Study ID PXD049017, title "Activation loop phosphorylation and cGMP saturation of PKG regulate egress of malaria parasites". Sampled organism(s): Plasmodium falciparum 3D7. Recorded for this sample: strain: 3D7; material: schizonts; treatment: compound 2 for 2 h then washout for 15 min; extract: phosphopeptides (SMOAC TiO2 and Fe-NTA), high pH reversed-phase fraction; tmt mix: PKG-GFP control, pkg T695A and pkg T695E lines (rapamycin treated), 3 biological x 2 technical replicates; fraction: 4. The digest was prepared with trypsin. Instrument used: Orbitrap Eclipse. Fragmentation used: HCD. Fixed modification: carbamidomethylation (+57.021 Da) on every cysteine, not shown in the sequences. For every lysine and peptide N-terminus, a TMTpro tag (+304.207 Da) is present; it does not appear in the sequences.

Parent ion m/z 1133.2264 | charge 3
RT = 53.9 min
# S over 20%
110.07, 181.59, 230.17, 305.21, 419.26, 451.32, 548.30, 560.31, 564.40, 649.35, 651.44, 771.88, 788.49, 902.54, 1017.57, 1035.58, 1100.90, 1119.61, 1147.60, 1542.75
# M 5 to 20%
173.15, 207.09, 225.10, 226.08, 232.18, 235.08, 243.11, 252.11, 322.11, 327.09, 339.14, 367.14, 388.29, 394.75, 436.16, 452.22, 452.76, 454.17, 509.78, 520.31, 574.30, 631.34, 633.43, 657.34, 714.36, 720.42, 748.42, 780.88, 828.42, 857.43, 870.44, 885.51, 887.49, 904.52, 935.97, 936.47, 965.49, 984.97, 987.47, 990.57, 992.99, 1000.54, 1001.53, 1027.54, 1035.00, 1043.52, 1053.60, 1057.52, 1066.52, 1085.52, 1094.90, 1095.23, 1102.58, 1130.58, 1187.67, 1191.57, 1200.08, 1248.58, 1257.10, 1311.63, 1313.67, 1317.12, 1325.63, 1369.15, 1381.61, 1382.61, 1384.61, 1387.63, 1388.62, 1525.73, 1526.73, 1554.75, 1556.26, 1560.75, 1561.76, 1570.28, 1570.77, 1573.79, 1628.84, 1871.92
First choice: NETVRNEPS[Phospho]NDITNNQGIDNHSLK, probability 0.99
Formula: C125[13C]14H228N39[15N]4O53P; Precursor mass error: +0.5 ppm; Explained intensity: 61%; Bonds covered: 14 of 23
Explained peaks: imm H 110.07, int HS-H2O 207.09, int HS 225.10, int NQ 243.11, int NH 252.11, whole tag 305.21, int NHS 339.14, int DNH 367.14, y4++ 394.75, b1+ 419.26, y1+ 451.32, int NHSL 452.22, b5++ 452.76, int DNHS 454.17, b6++ 509.78, a2+ 520.31, b2+ 548.30, y2+ 564.40, b7++ 574.30, b3-H2O+ 631.34, y3-H2O+ 633.43, b3+ 649.35, y3+ 651.44, b9-H3PO4++ 657.34, b10-H3PO4++ 714.36, a4+ 720.42, b4+ 748.42, b11-H3PO4++ 771.88, y4+ 788.49, b12-H3PO4++ 828.42, y5-NH3+ 885.51, b5-NH3+ 887.49, y5+ 902.54, b5+ 904.52, b14-H3PO4++ 935.97, b14-H3PO4++ iso1 936.47, b15-H3PO4++ 992.99, b6-H2O+ 1000.54, b6-NH3+ 1001.53, y6+ 1017.57, b17-H3PO4++ 1085.52, a7+ 1119.61, b7-NH3+ 1130.58, b7+ 1147.60, y8+ 1187.67, b9-H3PO4+ 1313.67, y20-NH3++ 1317.12, y20++ 1325.63, b11-H3PO4+ 1542.75